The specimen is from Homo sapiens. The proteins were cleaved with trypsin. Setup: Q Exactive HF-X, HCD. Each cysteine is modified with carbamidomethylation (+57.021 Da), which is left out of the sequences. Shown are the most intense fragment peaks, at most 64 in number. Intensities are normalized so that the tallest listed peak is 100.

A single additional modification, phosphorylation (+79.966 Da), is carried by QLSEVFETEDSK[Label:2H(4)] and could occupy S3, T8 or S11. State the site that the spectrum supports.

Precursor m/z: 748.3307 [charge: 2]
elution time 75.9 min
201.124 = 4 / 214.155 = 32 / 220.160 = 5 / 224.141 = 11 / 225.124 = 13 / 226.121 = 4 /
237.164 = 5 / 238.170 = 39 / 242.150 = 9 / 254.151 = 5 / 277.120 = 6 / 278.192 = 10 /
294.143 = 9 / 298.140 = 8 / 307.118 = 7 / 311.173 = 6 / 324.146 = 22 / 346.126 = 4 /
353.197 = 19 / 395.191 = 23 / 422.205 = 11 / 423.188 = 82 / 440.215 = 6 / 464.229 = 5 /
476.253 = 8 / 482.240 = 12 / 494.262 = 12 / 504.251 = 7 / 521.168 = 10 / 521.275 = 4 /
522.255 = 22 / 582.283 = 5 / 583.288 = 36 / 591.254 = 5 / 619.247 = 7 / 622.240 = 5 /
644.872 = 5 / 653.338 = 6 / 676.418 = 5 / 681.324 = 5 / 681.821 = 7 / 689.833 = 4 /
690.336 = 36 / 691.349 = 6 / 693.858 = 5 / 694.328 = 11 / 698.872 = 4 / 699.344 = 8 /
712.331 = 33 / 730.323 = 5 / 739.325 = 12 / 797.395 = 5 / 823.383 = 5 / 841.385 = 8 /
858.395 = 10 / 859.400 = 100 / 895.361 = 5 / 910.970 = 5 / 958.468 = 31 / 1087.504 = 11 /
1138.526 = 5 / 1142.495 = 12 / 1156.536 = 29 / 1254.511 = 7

y5 at 583.288, y6 at 712.331 and y7 at 859.400 will fit S3 but will not fit T8. Ion evidence (y2 at 238.170, y5 at 583.288 and y7 at 859.400) fits S3, not S11. The site of modification is S3; the peptide is QLS[Phospho]EVFETEDSK[Label:2H(4)].

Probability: 99%
Peak annotations: y2 = 238.17; y3 = 353.20; y4 = 482.24; y5 = 583.29; y6 = 712.33; y7 = 859.40; y8 = 958.47; y9 = 1087.50; y10 = 1254.51; b2 = 242.15; y2-H2O = 220.16; y4-H2O = 464.23; y7-H2O = 841.39; y10-H3PO4 = 1156.54; b2-H2O = 224.14; b2-NH3 = 225.12; b3-H3PO4 = 311.17; b4-H3PO4 = 440.22; b4-NH3 = 521.17; b5-H2O = 619.25; b7-H2O = 895.36; a2 = 214.16; precursor-H3PO4++ = 699.34; precursor-H2O++ = 739.33; internal FE = 277.12; internal TED = 346.13